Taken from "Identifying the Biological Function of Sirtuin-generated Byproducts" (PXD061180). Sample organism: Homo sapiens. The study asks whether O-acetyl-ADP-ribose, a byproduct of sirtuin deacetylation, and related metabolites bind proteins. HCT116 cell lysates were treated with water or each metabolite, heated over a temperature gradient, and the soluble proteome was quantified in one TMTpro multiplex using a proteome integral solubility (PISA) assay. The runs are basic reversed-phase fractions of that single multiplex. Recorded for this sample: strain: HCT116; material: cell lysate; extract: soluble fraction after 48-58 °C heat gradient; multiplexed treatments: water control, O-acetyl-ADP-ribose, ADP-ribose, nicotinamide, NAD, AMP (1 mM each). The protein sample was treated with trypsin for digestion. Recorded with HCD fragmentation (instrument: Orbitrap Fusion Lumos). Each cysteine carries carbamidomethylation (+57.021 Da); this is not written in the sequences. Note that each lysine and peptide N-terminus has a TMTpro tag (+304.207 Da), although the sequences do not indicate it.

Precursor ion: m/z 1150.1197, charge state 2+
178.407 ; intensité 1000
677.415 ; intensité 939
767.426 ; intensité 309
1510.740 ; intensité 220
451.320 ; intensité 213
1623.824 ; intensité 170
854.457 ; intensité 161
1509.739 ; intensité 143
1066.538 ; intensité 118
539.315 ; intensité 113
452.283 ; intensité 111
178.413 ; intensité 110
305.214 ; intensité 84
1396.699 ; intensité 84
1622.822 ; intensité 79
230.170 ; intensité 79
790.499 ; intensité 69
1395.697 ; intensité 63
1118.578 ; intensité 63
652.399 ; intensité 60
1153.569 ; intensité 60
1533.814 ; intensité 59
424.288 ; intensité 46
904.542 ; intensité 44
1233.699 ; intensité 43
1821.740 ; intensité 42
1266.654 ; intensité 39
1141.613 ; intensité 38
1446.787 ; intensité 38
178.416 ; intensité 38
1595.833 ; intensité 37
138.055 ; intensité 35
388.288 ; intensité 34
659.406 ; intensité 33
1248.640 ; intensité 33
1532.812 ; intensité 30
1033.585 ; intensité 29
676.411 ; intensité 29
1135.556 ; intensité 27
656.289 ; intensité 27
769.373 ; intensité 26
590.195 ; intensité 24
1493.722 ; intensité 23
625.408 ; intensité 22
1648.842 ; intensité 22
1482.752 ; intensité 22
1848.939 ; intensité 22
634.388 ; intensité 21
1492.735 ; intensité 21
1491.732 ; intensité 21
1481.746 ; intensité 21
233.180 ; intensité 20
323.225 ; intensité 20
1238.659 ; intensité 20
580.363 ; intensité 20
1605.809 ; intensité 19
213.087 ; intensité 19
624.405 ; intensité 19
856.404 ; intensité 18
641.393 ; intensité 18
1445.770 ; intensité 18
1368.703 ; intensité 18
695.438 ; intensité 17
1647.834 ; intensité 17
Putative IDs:
* FSIDSPDSLENIPEK	99%
PTMs: only the fixed ones | Formula: C90[13C]14H165N19[15N]4O34 | Calculated monoisotopic mass: 2298.2240 Da | Bonds covered: 13 of 14 | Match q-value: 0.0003 | Residues whose order the peaks leave open: P6-D7
Fragment matches:
178.407 ; intensité 1000 "n/a"
677.415 ; intensité 939 "y(3)"
767.426 ; intensité 309 "b(4)"
1510.740 ; intensité 220 "b(11)+i"
451.320 ; intensité 213 "y(1)"
1623.824 ; intensité 170 "n/a"
854.457 ; intensité 161 "b(5)"
1509.739 ; intensité 143 "b(11)"
1066.538 ; intensité 118 "b(7)"
539.315 ; intensité 113 "b(2)"
452.283 ; intensité 111 "b(1)"
178.413 ; intensité 110 "n/a"
305.214 ; intensité 84 "whole tag"
1396.699 ; intensité 84 "b(10)+i"
1622.822 ; intensité 79 "b(12)"
230.170 ; intensité 79 "n/a"
790.499 ; intensité 69 "y(4)"
1395.697 ; intensité 63 "b(10)"
1118.578 ; intensité 63 "n/a"
652.399 ; intensité 60 "b(3)"
1153.569 ; intensité 60 "b(8)"
1533.814 ; intensité 59 "n/a"
424.288 ; intensité 46 "a(1)"
904.542 ; intensité 44 "y(5)"
1233.699 ; intensité 43 "y(8)"
1821.740 ; intensité 42 "n/a"
1266.654 ; intensité 39 "b(9)"
1141.613 ; intensité 38 "precursor-17^2"
1446.787 ; intensité 38 "n/a"
178.416 ; intensité 38 "n/a"
1595.833 ; intensité 37 "n/a"
138.055 ; intensité 35 "n/a"
388.288 ; intensité 34 "n/a"
659.406 ; intensité 33 "y(3)-18"
1248.640 ; intensité 33 "b(9)-18"
1532.812 ; intensité 30 "y(11)"
1033.585 ; intensité 29 "y(6)"
676.411 ; intensité 29 "n/a"
1135.556 ; intensité 27 "b(8)-18"
656.289 ; intensité 27 "internal-PDSLEN"
769.373 ; intensité 26 "n/a"
590.195 ; intensité 24 "n/a"
1493.722 ; intensité 23 "n/a"
625.408 ; intensité 22 "n/a"
1648.842 ; intensité 22 "y(12)+i"
1482.752 ; intensité 22 "a(11)+i"
1848.939 ; intensité 22 "n/a"
634.388 ; intensité 21 "b(3)-18"
1492.735 ; intensité 21 "b(11)-18+i"
1491.732 ; intensité 21 "b(11)-18"
1481.746 ; intensité 21 "a(11)"
233.180 ; intensité 20 "n/a"
323.225 ; intensité 20 "n/a"
1238.659 ; intensité 20 "a(9)"
580.363 ; intensité 20 "y(2)"
1605.809 ; intensité 19 "b(12)-17"
213.087 ; intensité 19 "internal-PD"
624.405 ; intensité 19 "a(3)"
856.404 ; intensité 18 "n/a"
641.393 ; intensité 18 "n/a"
1445.770 ; intensité 18 "y(10)"
1368.703 ; intensité 18 "n/a"
695.438 ; intensité 17 "n/a"
1647.834 ; intensité 17 "y(12)"